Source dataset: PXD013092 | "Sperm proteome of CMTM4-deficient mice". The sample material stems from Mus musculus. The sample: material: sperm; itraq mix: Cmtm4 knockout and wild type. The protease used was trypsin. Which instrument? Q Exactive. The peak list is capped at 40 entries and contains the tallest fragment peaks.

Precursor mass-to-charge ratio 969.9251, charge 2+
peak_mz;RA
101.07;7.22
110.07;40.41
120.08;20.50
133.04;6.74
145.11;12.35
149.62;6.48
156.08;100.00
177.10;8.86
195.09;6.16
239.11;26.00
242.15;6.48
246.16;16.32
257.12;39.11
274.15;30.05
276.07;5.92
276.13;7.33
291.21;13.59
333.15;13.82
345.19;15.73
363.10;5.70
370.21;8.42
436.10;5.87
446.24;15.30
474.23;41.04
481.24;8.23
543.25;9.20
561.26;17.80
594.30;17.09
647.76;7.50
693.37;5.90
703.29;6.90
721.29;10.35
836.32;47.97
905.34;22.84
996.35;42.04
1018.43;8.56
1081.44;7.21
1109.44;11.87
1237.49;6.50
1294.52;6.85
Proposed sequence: (+144.10)-EAESC(+57.02)DC(+57.02)LQGFQLTH, probability 99%
Modified residues: an iTRAQ 4-plex tag on the N-terminus, carbamidomethylation on C5 and carbamidomethylation on C7
Formula: C77[13C]3H123N22[15N]O29S2
Theoretical neutral mass: 1937.8369 Da
Intensity explained: 86%
Measured neutral mass: 1937.836 Da
Peptide ends: one end was not made by the enzyme
Stretches of unproven order: F11-Q12
Peak labels: 101.07 [immonium Q], 110.07 [immonium H], 120.08 [immonium F], 133.04 [immonium C(cam)], 145.11 [cleaved tag], 156.08 [y1], 239.11 [y2-18], 242.15 [int(LQ)], 246.16 [a1], 257.12 [y2], 274.15 [b1], 276.07 [int(C(+57.02)D)], 276.13 [int(FQ)], 333.15 [int(QGF)], 345.19 [b2], 363.10 [int(SC(+57.02)D)], 370.21 [y3], 436.10 [int(C(+57.02)DC(+57.02))], 446.24 [a3], 474.23 [b3], 481.24 [y4-17], 543.25 [b4-18], 561.26 [b4], 703.29 [b5-18], 721.29 [b5], 836.32 [b6], 996.35 [b7], 1081.44 [a8], 1109.44 [b8], 1237.49 [b9], 1294.52 [b10]